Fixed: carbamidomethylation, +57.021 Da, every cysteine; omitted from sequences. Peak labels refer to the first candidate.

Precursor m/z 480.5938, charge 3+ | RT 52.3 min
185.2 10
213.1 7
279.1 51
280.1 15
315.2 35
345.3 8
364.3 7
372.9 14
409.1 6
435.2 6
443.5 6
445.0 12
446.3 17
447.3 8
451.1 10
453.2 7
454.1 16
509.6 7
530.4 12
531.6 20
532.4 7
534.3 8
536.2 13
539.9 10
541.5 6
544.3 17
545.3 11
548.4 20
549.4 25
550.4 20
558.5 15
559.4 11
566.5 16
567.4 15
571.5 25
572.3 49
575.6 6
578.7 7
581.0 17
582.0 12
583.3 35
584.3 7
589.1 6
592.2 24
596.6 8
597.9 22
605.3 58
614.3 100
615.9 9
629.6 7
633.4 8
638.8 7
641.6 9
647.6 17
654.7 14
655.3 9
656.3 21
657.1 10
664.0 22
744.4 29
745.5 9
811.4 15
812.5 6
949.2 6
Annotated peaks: 345.3 y3+ +VVK | 629.6 y5+ +FH | 315.2 y5++ | 744.4 y6+ +N(+0.98) | 372.9 y6++ | 446.3 y7++ +F | 571.5 y9++ +YS | 656.3 y11++ +GI | 549.4 b5+ | 811.4 b7+ +FN(+0.98) | 548.4 b9++ +FH | 597.9 b10++ +V | 647.6 b11++ or y11-H2O++ | 745.5 y6+ 13C | 812.5 b7+ 13C
ID: KGIYSFN(+0.98)FHVVK
Confidence: near certain, 99%
Other contenders: n/a
Mods: deamidation on N7; Calculated mass: 1438.7609 Da; Intensity explained: 26%; Bonds covered: 7 of 11; Residues the ladder does not order: G2-I3, Y4-S5, F8-H9, V11-K12

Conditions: Species in the dataset: Mus musculus and Rattus norvegicus. Multi-epitope affinity purifications with many antibodies against synaptic proteins, using solubilized mouse brain membranes, were analysed by label-free MS to map trans-synaptic protein networks; IgG and target-knockout APs serve as negative controls. Knockdown of the tetraspanin T178B in cultured neurons tested its role in the Neurexin-T178-PTPR core module. The sample: material: brain membrane fraction; treatment: affinity purification with anti-GRM4; method: Orbitrap Elite, CID top10. Digestion protease: trypsin. The peptide ions were fragmented by CID. Fragment tolerance: 0.5 m/z.